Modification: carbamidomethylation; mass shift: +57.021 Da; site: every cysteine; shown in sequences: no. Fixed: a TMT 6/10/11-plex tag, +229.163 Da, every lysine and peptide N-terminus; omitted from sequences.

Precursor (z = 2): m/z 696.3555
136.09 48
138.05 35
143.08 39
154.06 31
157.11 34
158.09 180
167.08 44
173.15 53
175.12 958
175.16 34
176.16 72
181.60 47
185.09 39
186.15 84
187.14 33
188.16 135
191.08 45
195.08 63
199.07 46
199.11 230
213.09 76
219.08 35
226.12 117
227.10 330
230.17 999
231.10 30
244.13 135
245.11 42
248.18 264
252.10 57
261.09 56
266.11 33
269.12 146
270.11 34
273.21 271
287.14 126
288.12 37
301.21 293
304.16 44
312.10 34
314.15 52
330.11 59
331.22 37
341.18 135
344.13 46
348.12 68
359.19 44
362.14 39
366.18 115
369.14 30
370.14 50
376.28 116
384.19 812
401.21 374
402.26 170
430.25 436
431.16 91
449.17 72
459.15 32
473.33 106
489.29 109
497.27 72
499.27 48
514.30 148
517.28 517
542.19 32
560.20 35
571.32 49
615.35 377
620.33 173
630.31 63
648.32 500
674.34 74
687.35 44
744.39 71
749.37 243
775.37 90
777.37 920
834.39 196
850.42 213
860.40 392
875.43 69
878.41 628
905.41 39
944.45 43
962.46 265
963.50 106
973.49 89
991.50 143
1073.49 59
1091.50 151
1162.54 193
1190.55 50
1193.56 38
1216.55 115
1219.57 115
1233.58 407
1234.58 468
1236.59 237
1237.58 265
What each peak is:
- y1 +R, 175.12
- y2 +E, 304.16
- y3 +P, 401.21
- y4 +L, 514.30
- y5 +T, 615.35
- y6 +E, 744.39
- y7 +M, 875.43
- y8 +S, 962.46
- y9 +E, 1091.50
- b1 +A, 301.21
- b2 +E, 430.25
- b3 +S, 517.28
- b4 +M, 648.32
- b5 +E, 777.37
- b6 +T, 878.41
- b7 +L, 991.50
- y1-H2O, 157.11
- y1-NH3, 158.09
- y2-NH3, 287.14
- y3-NH3, 384.19
- y4-NH3, 497.27
- y8-H2O, 944.45
- y9-H2O, 1073.49
- b3-H2O, 499.27
- b4-H2O, 630.31
- b6-H2O, 860.40
- b7-H2O, 973.49
- a1, 273.21
- a2, 402.26
- a3, 489.29
- a4, 620.33
- a5, 749.37
- a6, 850.42
- a7, 963.50
- parent-H2O²⁺, 687.35
- int(SM-CO), 191.08
- int(PE-CO), 199.11
- int(ET-H2O), 213.09
- int(SM), 219.08
- int(PE), 227.10
- int(ET), 231.10
- int(ME), 261.09
- int(ESM-H2O), 330.11
- int(MET-H2O), 344.13
- int(ESM), 348.12
- int(MET), 362.14
- int(SMET), 449.17
- tag ion, 230.17
Assignment: AESMETLPER (99%)
PTMs: only the fixed ones | Precursor error: -0.1 ppm | Explained intensity: 70% | Backbone bonds with an ion: 9 of 9 | Source protein: Voltage-gated delayed rectifier potassium channel KCNH1 (Kcnh1, Q63472) | Organism: Rattus norvegicus | Residues whose order the peaks leave open: none

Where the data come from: The sample material stems from Rattus norvegicus. Sample details: material: whole brain. Digestion of the proteins employed trypsin. The mass spectrometer used was Orbitrap Fusion, with HCD as the fragmentation method.